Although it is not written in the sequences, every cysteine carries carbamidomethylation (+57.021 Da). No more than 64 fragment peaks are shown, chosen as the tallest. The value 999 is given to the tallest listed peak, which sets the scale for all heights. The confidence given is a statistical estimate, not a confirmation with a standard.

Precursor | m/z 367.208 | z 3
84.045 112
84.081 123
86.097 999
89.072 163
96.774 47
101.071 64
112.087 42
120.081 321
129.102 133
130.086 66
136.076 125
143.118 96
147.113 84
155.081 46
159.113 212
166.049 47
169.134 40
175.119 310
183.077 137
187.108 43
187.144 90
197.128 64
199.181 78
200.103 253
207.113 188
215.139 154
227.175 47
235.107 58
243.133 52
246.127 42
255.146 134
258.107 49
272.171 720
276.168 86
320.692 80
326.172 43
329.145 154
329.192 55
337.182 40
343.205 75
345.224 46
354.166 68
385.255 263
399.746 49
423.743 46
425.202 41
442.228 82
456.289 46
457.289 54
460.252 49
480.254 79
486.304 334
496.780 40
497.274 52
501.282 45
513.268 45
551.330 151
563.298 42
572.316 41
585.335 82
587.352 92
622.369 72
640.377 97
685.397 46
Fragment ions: 175.119 is y1 +R; 272.171 is y2 +P; 385.255 is y3 +L; 486.304 is y4 +T; 587.352 is y5 +T; 200.103 is b2 +AQ; 329.145 is b3 +E; 442.228 is b4 +L; 513.268 is b5 +A; 255.146 is y2-NH3; 640.377 is y6-H2O; 320.692 is y6-H2O(2+); 183.077 is b2-NH3; 425.202 is b4-NH3; 187.144 is internal TL-CO; 197.128 is internal TL-H2O; 215.139 is internal TL; 243.133 is internal EL; 258.107 is internal QE; 84.045 is E-H2O immonium; 86.097 is L/I immonium; 101.071 is Q immonium; 112.087 is R-NH3 immonium
What it could be: {"AQELATTLPR": "near certain"}
Modified residues: none
Matched intensity: 57%

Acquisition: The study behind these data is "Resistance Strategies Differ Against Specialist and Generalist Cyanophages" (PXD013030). Sample conditions: organism: Synechococcus; treatment: cyanophage infection. Digested with trypsin. The mass spectrometer used was Q Exactive, with HCD as the fragmentation method.